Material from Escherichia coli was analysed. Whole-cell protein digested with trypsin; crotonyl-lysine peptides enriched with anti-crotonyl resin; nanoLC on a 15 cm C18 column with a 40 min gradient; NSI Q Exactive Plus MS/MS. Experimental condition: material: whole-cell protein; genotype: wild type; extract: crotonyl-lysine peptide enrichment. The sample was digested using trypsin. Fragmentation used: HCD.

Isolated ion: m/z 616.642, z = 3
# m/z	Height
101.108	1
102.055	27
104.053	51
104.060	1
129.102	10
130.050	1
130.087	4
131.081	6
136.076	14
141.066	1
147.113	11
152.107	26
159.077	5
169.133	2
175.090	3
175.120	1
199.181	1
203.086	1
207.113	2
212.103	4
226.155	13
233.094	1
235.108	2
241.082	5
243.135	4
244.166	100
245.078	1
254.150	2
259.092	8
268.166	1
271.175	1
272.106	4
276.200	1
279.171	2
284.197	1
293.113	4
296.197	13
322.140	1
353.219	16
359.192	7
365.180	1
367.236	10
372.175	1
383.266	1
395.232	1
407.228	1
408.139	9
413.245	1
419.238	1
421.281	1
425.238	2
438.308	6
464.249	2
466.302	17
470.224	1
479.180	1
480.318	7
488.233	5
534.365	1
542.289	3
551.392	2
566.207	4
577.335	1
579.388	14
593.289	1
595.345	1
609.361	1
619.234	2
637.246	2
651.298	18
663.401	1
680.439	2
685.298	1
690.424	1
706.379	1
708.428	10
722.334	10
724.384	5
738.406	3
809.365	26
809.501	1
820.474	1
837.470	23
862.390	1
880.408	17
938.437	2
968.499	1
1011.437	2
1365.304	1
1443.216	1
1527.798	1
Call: VK[Crotonyl]GLIEEMASAYEDPK - 99%
PTMs: crotonylation on K2
Bond coverage: 14 of 15
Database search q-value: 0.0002
Protein: Trigger factor (tig, P0A851)
Position in protein: 367-382
Protein's organism: Escherichia coli
Stretches of unproven order: V1-K2
Identified fragments:
y1	147.113
y2	244.166
y3	359.192
y4	488.233
y5	651.298
y6	722.334
y7	809.365
y8	880.408
y9	1011.437
b2	296.197
b3	353.219
b4	466.302
b5	579.388
b6	708.428
b7	837.470
b7(2+)	419.238
y1-18	129.102
y1-17	130.087
y2-18	226.155
y4-18	470.224
y8-18	862.390
b2-17	279.171
b6-18	690.424
a4	438.308
a5	551.392
a6	680.439
internal AS-28	131.081
internal AS-18	141.066
internal AS	159.077
internal MA-28	175.090
internal MA	203.086
internal AY-28	207.113
internal AY	235.108
internal EE-18	241.082
internal IE	243.135
internal ED	245.078
internal K[Crotonyl]G	254.150
internal EE	259.092
internal GLI	284.197
internal YE	293.113
internal SAY	322.140
internal K[Crotonyl]GL	367.236
internal IEE	372.175
internal YED	408.139
internal AYED	479.180
internal K[Crotonyl]GLI	480.318
immonium K	101.108
immonium E	102.055
immonium M	104.053
immonium Y	136.076